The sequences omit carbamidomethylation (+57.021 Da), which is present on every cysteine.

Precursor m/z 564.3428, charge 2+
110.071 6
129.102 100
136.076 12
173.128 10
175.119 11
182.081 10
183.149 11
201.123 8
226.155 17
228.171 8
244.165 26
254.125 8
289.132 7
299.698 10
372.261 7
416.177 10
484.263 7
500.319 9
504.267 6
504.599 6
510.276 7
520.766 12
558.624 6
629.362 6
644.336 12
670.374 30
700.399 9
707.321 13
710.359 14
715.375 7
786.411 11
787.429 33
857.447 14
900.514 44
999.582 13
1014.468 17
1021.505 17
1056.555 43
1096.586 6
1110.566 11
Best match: KVISAEGAKPK
Probability correct: 0.99
Competing matches: none in contention
Chemical formula: C50H90N14O15
Precursor mass error: +0.0 ppm
Backbone bonds with an ion: 8 of 10
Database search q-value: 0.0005
Protein match: Heat shock protein hsp-1 (hsp-1, P09446)
Protein's organism: Caenorhabditis elegans
Measured neutral mass: 1126.671 Da
Termini: one end was not made by the enzyme
Fragment matches: 129.102 y1-H2O, 226.155 y2-H2O, 228.171 b2, 244.165 y2, 372.261 y3, 500.319 y5, 629.362 y6, 700.399 y7, 787.429 y8, 900.514 y9, 999.582 y10

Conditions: The sample under study is from Caenorhabditis elegans. Meiotic nuclei isolated from young adults; anti-HA immunoprecipitation of SYP-4::HA, SDS-PAGE, in-gel trypsin or chymotrypsin digestion; nanoLC C18 (HSS T3) coupled to Orbitrap Fusion Lumos, positive mode, data-dependent MS/MS; Mascot search with phospho (STY). Experimental condition: strain: syp-4::ha(ie29); gfp::cosa-1(meIs8); genotype: HA-tagged SYP-4, GFP-tagged COSA-1; material: meiotic nuclei from germline; time: young adult (48 hours after L1); medium: peptone-enriched nematode growth medium with E. coli OP50; treatment: bait: anti-HA antibody (SYP-4::HA); extract: anti-HA immunoprecipitation, in-gel digestion. Digestion of the proteins employed chymotrypsin.